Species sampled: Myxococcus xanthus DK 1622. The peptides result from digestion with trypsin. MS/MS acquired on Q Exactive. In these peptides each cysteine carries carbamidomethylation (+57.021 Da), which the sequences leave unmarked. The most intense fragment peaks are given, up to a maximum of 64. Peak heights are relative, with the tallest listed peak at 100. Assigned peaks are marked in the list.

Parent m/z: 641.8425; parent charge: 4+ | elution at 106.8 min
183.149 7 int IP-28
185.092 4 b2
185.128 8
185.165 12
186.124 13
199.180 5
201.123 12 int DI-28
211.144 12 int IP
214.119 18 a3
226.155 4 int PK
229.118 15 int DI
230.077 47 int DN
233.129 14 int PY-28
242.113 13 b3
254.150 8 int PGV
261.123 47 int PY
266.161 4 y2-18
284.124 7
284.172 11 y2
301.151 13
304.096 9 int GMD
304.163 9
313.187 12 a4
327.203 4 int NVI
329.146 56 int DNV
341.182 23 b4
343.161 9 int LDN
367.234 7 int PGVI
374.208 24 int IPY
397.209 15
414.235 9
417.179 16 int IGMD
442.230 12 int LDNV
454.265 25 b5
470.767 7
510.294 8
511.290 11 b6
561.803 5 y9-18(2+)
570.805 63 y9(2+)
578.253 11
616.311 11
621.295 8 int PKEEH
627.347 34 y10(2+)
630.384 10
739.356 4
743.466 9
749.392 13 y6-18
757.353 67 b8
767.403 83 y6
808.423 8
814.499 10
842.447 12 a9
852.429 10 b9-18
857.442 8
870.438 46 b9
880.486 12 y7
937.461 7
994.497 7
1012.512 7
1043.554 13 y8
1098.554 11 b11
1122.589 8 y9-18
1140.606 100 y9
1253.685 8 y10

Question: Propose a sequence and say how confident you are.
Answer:
  SPGVIGMDILDNVIPYIPKEEHK 0.99

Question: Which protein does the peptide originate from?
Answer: aspartate-semialdehyde dehydrogenase (asd, Q1D7W5), residues 191 to 213.

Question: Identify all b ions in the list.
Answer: b2, b3, b4, b5, b6, b8, b9 and b11.

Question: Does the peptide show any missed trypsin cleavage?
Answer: 1 in total, after K19.